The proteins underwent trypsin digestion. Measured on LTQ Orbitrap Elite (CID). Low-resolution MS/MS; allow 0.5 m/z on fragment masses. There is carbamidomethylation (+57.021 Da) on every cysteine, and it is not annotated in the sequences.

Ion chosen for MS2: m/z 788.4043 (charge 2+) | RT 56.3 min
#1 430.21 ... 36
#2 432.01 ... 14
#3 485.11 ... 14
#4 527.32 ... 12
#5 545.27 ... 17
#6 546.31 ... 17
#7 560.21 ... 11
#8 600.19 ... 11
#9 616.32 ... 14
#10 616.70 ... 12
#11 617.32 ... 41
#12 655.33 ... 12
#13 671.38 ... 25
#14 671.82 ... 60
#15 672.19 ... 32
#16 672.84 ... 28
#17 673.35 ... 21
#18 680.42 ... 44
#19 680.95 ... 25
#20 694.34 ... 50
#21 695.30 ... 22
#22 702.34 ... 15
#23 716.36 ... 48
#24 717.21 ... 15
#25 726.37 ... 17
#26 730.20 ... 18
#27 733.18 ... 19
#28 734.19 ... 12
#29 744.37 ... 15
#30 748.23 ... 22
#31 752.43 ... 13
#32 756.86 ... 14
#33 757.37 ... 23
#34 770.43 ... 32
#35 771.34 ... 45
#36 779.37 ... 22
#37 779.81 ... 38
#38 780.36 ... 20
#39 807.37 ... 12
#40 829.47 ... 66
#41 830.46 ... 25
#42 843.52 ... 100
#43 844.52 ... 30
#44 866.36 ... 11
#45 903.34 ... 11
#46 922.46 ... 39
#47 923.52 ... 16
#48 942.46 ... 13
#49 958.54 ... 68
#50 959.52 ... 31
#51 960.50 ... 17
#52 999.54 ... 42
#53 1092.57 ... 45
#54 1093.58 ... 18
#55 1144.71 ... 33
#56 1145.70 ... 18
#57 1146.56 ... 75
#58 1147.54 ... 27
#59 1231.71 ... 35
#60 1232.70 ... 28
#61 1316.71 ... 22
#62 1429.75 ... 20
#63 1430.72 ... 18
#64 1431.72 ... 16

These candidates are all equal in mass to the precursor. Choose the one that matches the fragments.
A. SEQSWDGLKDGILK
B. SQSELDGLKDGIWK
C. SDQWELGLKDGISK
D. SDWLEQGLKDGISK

(A)

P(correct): 99%
Fragment assignments: y(4) 430.21; y(5)-H2O 527.32; y(5) 545.27; b(5)-H2O 600.19; y(11)^2+ 616.32; y(12)^2+ 680.42; b(6)-NH3 716.36; b(6)-NH3 M+1 717.21; b(6) 733.18; b(6) M+1 734.19; p-H2O^2+ 779.81; y(8) 843.52; y(8) M+1 844.52; b(8) 903.34; y(9) 958.54; y(9) M+1 959.52; y(10) 1144.71; y(10) M+1 1145.70; b(10) 1146.56; b(10) M+1 1147.54; y(11) 1231.71; y(11) M+1 1232.70; b(12) 1316.71; b(13) 1429.75; b(13) M+1 1430.72